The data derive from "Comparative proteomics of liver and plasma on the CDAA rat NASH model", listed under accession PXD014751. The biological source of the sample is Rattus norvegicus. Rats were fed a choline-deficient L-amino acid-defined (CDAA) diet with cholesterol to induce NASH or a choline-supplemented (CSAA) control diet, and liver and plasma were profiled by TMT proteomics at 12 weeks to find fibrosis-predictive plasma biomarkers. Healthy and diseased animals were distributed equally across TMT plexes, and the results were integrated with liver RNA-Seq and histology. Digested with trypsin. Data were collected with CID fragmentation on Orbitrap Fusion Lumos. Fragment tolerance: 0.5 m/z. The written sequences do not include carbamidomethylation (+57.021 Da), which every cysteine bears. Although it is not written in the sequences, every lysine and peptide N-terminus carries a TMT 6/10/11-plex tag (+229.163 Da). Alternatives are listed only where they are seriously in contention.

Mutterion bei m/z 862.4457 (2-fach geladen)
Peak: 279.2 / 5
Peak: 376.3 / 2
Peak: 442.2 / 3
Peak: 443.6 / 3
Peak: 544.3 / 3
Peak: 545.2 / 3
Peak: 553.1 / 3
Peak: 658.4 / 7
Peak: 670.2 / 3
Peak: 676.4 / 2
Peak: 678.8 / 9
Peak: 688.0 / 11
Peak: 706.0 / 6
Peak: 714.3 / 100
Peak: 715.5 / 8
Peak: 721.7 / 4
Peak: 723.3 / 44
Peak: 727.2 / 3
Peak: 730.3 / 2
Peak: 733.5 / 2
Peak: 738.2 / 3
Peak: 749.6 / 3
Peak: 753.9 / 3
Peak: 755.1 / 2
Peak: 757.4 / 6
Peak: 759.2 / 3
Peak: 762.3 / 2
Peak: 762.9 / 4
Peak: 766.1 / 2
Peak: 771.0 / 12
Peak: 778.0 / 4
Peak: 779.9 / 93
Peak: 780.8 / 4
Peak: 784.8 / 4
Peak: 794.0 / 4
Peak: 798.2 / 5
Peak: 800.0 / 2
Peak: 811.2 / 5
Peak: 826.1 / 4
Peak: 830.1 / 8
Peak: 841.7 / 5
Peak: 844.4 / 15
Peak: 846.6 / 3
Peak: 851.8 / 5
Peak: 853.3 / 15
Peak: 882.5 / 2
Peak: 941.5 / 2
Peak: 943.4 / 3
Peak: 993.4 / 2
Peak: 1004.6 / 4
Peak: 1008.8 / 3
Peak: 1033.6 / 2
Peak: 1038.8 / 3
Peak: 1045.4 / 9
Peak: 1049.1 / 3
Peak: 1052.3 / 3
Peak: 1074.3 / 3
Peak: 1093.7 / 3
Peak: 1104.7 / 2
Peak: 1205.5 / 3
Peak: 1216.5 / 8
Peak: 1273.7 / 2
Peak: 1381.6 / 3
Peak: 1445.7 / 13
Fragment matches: {"279.2": "y2 +IF", "1381.6": "y13", "442.2": "b2 +IV", "882.5": "b6", "1045.4": "b7 +Y", "1216.5": "b9 +GN", "1273.7": "b10 +G", "1445.7": "b12 +TA", "757.4": "a5", "853.3": "precursor-18^2"}
ID: IVNDNPYGNGTAIF
Reliability: 80%
Alternatives: other (prob. 20%)